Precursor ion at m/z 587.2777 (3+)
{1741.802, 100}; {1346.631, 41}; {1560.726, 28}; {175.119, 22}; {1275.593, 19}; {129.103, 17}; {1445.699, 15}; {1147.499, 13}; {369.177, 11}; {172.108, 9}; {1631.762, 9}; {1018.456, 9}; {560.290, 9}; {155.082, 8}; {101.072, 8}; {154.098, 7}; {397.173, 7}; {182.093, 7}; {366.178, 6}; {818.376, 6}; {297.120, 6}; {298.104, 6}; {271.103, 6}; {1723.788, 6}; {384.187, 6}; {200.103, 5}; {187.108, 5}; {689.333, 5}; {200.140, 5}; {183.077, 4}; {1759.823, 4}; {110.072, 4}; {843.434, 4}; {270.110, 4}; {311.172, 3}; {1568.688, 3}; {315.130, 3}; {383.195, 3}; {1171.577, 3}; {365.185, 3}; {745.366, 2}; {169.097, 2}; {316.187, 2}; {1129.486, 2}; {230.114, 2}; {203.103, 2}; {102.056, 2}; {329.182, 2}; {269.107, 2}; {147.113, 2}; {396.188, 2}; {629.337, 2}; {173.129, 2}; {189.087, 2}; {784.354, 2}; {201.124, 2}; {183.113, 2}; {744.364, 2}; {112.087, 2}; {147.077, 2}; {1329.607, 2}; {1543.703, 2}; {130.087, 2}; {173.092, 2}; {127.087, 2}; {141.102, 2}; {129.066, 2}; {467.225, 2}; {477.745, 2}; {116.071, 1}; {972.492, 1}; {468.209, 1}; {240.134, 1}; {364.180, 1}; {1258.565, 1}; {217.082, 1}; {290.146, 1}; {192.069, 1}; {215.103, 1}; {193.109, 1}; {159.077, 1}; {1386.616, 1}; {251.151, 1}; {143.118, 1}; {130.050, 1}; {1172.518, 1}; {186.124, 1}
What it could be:
* QADVAKEAEEENRDR - 0.99
Modifications: none
Molecular formula: C69H114N24O30
Calculated mass: 1758.8133 Da
Error: -1.1 ppm
Intensity explained: 53%
Cleavages seen: 12 of 14
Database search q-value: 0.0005
Protein match: Ribosome biogenesis protein BRX1 homolog (Brix1, Q9DCA5)
Protein's organism: Mus musculus
Precursor neutral mass: 1758.811 Da
Order not shown by the fragments: A8-E9, N12-R13
Assignments:
101.072 → a1
102.056 → Imm-E
112.087 → Imm-R-NH3
172.108 → a2
175.119 → y1
182.093 → b2-H2O
183.077 → b2-NH3
187.108 → internal-DV-CO
200.103 → b2
200.140 → internal-AK
215.103 → internal-DV
290.146 → y2
297.120 → b3-H2O
298.104 → b3-NH3
311.172 → internal-AKE-H2O
315.130 → b3
329.182 → internal-AKE
396.188 → b4-H2O
397.173 → b4-NH3
467.225 → b5-H2O
468.209 → b5-NH3
560.290 → y4
689.333 → y5
784.354 → b14-H2O(2+)
818.376 → y6
1018.456 → y8
1129.486 → y9-H2O
1147.499 → y9
1258.565 → y10-NH3
1275.593 → y10
1329.607 → y11-NH3
1346.631 → y11
1445.699 → y12
1543.703 → y13-NH3
1560.726 → y13
1568.688 → b14-NH3
1631.762 → y14
1759.823 → precursor

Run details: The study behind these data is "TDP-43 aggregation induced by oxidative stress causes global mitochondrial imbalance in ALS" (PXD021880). Taxonomy: Mus musculus. Enzyme used for proteolysis: trypsin. The instrument in this experiment was Q Exactive HF. The software merged each recognised isotope cluster into one peak at charge 1.